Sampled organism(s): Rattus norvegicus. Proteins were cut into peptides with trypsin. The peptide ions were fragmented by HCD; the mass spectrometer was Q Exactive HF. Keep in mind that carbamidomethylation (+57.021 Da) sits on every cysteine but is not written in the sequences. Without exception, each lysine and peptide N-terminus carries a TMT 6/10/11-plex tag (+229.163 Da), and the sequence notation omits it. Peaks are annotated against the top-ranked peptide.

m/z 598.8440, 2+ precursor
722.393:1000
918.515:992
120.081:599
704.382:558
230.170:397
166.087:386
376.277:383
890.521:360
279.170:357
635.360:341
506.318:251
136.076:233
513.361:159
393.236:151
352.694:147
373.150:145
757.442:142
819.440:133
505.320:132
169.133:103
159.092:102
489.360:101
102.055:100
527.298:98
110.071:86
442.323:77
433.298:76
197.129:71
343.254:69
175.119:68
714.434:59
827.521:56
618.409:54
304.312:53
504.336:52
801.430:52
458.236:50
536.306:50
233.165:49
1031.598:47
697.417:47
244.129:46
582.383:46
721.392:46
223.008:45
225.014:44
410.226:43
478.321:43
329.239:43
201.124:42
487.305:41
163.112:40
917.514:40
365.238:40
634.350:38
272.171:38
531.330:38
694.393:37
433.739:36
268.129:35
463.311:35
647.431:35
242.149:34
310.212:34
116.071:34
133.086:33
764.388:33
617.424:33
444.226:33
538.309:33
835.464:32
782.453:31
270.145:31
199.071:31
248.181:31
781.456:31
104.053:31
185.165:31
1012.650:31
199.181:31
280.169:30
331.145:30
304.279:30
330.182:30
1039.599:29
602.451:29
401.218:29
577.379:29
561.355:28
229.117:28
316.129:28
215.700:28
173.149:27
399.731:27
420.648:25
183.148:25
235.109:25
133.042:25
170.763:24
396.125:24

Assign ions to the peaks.
- 102.055: imm E
- 120.081: imm F
- 136.076: imm Y
- 166.087: y1
- 169.133: int(PV-CO)
- 197.129: int(PV)
- 230.170: whole tag
- 279.170: y2
- 310.212: int(PVL)
- 365.238: a1
- 393.236: b1
- 478.321: a2
- 506.318: b2
- 635.360: b3
- 704.382: b4-H2O
- 722.393: b4
- 801.430: b5-H2O
- 819.440: b5
- 890.521: a6
- 918.515: b6
- 1031.598: b7

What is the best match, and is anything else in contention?
1. YIESPVLF 99%

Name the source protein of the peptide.
Tubulin tyrosine ligase like 12 (Ttll12, D4A1Q9), residues 496 to 503.

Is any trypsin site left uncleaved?
Zero.

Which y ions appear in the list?
y1 and y2.